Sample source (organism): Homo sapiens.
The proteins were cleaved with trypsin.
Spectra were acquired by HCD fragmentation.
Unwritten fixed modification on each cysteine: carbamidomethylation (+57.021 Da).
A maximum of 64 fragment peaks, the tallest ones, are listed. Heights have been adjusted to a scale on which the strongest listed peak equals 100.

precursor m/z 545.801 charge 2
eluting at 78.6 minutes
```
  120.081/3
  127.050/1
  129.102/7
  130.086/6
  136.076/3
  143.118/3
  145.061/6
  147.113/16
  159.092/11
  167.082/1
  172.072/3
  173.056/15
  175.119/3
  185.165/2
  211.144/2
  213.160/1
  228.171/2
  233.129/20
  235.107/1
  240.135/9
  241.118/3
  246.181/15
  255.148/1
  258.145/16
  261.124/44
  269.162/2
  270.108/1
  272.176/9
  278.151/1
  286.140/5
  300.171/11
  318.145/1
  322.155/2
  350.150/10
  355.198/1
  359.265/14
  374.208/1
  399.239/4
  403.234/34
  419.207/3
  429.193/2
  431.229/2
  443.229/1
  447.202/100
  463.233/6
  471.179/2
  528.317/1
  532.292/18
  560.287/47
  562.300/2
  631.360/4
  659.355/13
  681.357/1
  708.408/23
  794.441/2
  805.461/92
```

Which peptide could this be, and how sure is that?
N[Deamidated]GIPYWIVK
Confidence: secure, 99%

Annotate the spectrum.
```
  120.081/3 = ?
  127.050/1 = ?
  129.102/7 = y1-18
  130.086/6 = y1-17
  136.076/3 = imm. Y
  143.118/3 = ?
  145.061/6 = a2
  147.113/16 = y1
  159.092/11 = imm. W
  167.082/1 = ?
  172.072/3 = ?
  173.056/15 = b2
  175.119/3 = ?
  185.165/2 = IV-28 internal
  211.144/2 = IP internal
  213.160/1 = IV internal
  228.171/2 = y2-18
  233.129/20 = PY-28 internal
  235.107/1 = ?
  240.135/9 = ?
  241.118/3 = ?
  246.181/15 = y2
  255.148/1 = ?
  258.145/16 = a3
  261.124/44 = PY internal
  269.162/2 = ?
  270.108/1 = ?
  272.176/9 = WI-28 internal
  278.151/1 = ?
  286.140/5 = b3
  300.171/11 = WI internal
  318.145/1 = ?
  322.155/2 = YW-28 internal
  350.150/10 = YW internal
  355.198/1 = ?
  359.265/14 = y3
  374.208/1 = IPY internal
  399.239/4 = WIV internal
  403.234/34 = y6(2+)
  419.207/3 = ?
  429.193/2 = ?
  431.229/2 = GIPY internal
  443.229/1 = ?
  447.202/100 = PYW internal
  463.233/6 = YWI internal
  471.179/2 = ?
  528.317/1 = y4-17
  532.292/18 = ?
  560.287/47 = IPYW internal
  562.300/2 = YWIV internal
  631.360/4 = ?
  659.355/13 = PYWIV internal
  681.357/1 = ?
  708.408/23 = y5
  794.441/2 = ?
  805.461/92 = y6
```

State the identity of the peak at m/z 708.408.
m/z 708.408: y5, the last 5 residues (YWIVK), charge 1+.

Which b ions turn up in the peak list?
b2 and b3.